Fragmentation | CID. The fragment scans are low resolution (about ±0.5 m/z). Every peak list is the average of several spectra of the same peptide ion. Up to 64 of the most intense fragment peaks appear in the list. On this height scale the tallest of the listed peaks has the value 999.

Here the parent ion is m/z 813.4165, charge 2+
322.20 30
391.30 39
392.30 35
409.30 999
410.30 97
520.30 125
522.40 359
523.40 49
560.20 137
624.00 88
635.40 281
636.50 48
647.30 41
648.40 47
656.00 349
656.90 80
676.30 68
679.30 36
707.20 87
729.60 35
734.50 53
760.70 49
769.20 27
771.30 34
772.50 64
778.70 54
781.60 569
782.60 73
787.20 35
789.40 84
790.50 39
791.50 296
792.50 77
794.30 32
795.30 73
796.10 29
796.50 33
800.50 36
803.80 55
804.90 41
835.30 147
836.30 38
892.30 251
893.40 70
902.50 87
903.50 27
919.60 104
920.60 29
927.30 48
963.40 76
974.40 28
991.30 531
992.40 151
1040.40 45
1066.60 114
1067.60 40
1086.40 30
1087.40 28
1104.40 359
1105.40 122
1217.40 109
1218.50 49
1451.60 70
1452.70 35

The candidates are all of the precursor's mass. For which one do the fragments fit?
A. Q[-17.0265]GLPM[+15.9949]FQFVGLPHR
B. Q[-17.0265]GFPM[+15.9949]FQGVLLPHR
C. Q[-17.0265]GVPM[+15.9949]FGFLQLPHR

B
Number of matched b and y ions: 7 for A, 17 for B and 6 for C.

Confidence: near certain, 99%
Assignments: 391.30 [y3-H2O+]; 409.30 [y3+]; 410.30 [y3+ iso1]; 522.40 [y4+]; 523.40 [y4+ iso1]; 560.20 [b5+]; 635.40 [y5+]; 636.50 [y5+ iso1]; 656.00 [y11++]; 679.30 [a6+]; 707.20 [b6+]; 729.60 [y12++]; 734.50 [y6+]; 791.50 [y7+]; 792.50 [y7+ iso1]; 835.30 [b7+]; 836.30 [b7+ iso1]; 892.30 [b8+]; 893.40 [b8+ iso1]; 902.50 [y8-NH3+]; 903.50 [y8-NH3+ iso1]; 919.60 [y8+]; 920.60 [y8+ iso1]; 963.40 [a9+]; 974.40 [b9-NH3+]; 991.30 [b9+]; 992.40 [b9+ iso1]; 1066.60 [y9+]; 1067.60 [y9+ iso1]; 1086.40 [b10-H2O+]; 1104.40 [b10+]; 1105.40 [b10+ iso1]; 1217.40 [b11+]; 1218.50 [b11+ iso1]; 1451.60 [b13+]; 1452.70 [b13+ iso1]